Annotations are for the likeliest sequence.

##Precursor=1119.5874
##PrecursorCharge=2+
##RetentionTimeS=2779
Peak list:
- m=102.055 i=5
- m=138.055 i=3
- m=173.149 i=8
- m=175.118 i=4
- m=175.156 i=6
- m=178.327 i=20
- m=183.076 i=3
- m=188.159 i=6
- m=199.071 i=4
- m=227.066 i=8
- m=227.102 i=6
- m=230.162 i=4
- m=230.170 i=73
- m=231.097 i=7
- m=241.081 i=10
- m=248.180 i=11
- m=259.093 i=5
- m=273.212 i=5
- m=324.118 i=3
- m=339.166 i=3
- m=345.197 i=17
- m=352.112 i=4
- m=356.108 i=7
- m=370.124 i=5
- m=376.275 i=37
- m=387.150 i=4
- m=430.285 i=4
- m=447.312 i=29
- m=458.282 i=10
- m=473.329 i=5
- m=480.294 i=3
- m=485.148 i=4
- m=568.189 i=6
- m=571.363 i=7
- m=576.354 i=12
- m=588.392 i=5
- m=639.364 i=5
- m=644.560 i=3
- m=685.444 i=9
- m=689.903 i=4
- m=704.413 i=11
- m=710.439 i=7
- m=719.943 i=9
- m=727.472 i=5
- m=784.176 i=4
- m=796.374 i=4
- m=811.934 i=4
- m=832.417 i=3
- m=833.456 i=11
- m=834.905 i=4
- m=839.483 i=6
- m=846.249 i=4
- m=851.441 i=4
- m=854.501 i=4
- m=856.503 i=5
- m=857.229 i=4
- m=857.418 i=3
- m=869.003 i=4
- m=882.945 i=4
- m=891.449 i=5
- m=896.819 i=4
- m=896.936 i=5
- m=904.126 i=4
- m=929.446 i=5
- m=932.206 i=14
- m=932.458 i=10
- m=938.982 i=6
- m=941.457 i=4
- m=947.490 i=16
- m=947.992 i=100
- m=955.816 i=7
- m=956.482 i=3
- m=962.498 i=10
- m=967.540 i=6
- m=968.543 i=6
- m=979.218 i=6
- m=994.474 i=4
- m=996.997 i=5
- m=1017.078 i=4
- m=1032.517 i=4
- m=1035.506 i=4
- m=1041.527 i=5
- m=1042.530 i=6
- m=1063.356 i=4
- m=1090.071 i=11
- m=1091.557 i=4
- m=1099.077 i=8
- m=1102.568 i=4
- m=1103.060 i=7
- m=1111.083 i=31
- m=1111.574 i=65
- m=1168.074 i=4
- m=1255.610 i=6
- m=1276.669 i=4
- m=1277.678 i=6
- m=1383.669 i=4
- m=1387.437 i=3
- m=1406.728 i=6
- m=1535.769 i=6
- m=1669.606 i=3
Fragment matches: 376.275 [y1 +K[+229.1629]]; 447.312 [y2 +A]; 576.354 [y3 +E]; 704.413 [y4 +Q]; 833.456 [y5 +E]; 962.498 [y6 +E]; 947.490 [y13++]; 345.197 [b1 +[+229.1629]-D]; 458.282 [b2 +L]; 571.363 [b3 +L]; 727.472 [b4 +R]; 856.503 [b5 +E]; 1276.669 [b8 +QYE]; 938.982 [y13-NH3++]; 710.439 [b4-NH3]; 839.483 [b5-NH3]; 967.540 [b6-NH3]; 430.285 [a2]; 387.150 [EEQ internal]; 102.055 [imm(E)]; 230.170 [intact tag]; 968.543 [b6-NH3 M+1]
Shortlist:
- [+229.1629]-DLLREQYEEEQEAK[+229.1629] - 99%
Modified residues: a TMT 6/10/11-plex tag on the N-terminus and a TMT 6/10/11-plex tag on K14
Calculated monoisotopic mass: 2237.1581 Da
Cleavages seen: 11 of 13
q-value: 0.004

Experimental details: Origin (species): Mus musculus. Recorded for this sample: strain: C57BL/6J; material: quadriceps muscle; extract: TiO2 phosphopeptide enrichment (acetyl-lysine flow-through); sex: male; mixed groups: young, aged, aged + Corylin, pooled reference. Proteins were proteolysed with trypsin. For these measurements the instrument was Orbitrap Fusion Lumos.